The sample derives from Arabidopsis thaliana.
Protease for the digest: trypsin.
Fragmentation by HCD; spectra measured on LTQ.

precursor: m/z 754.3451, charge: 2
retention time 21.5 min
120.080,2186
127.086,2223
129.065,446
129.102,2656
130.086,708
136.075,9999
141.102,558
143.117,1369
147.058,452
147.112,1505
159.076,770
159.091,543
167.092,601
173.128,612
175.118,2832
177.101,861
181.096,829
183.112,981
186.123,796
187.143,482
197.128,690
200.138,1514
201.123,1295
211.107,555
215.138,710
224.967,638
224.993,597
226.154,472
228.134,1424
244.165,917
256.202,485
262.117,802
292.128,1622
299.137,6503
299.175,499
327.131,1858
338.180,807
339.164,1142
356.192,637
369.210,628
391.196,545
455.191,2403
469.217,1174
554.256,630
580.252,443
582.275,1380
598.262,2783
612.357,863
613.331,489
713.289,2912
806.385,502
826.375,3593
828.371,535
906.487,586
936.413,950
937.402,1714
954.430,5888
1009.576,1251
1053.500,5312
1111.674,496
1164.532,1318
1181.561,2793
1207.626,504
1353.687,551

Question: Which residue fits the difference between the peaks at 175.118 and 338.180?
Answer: Observed 163.062, residue mass 163.063, matched to tyrosine (Y).

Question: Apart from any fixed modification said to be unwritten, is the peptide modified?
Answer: No, nothing to report.

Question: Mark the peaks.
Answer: y1 +R 175.118, y2 +Y 338.180, y3 +M 469.217, y4 +E 598.262, y5 +D 713.289, y6 +I 826.375, y7 +Q 954.430, y8 +V 1053.500, y9 +Q 1181.561, b2 +YY 327.131, b3 +Q 455.191, b4 +V 554.256, y4-H2O 580.252, y7-H2O 936.413, y7-NH3 937.402, y9-NH3 1164.532, y9-H2O++ 582.275, a2 299.137, int(QV-CO) 200.138, int(QV) 228.134, int(YQ) 292.128, int(QVQ) 356.192, int(YQV) 391.196, imm Y 136.075

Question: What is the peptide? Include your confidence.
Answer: YYQVQIDEMYR
Assignment confidence: 99%
Also possible: -

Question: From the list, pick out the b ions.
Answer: b2, b3 and b4.

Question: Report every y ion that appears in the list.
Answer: y1, y2, y3, y4, y5, y6, y7, y8 and y9.

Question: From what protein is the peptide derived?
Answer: Long chain acyl-CoA synthetase 1 (LACS1, O22898), residues 643 to 653 (shared; other genes: 3).

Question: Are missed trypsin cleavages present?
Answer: There are none.